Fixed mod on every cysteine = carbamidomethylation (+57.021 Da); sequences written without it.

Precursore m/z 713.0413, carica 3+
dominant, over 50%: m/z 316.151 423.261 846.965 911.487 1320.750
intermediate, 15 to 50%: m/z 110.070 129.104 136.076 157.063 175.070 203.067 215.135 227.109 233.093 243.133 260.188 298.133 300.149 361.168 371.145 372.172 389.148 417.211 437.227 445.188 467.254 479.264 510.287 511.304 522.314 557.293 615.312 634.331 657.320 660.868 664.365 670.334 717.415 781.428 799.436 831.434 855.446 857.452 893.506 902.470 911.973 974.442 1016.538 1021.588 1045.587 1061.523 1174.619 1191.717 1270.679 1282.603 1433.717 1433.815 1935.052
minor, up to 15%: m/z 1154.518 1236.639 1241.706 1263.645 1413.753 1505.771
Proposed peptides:
* SDLEMQIEGLKEELVYLK	0.99
Chemical formula: C95H157N21O32S | Cleavages seen: 9 of 17 | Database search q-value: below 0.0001 | Source protein: IF rod domain-containing protein (LOC109047310, A0A8C2BDE3) | Protein positions: 197-214 | Organism: Cyprinus carpio
Assigned peaks:
y11	1320.75
y15++	911.49
y14++	846.97
y3	423.26
b3	316.15
y10	1191.72
a2	175.07
y11++	660.87
y8	1021.59
immonium Y	136.08
y7	893.51
y1-H2O	129.10
EMQ internal	389.15
LE internal	243.13
y15-H2O++	902.47
y17-H2O++	1016.54
y12	1433.82
y16	1935.05
b2	203.07
b4	445.19
y8++	511.30
y12++	717.42

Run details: The sample was sourced from Cyprinus carpio. The sample: material: skin mucus; treatment: Ichthyophthirius multifiliis exposure by cohabitation; time: 1 day post-exposure; group: exposed 1 day. Protein cleavage by trypsin. Source instrument: TripleTOF 5600.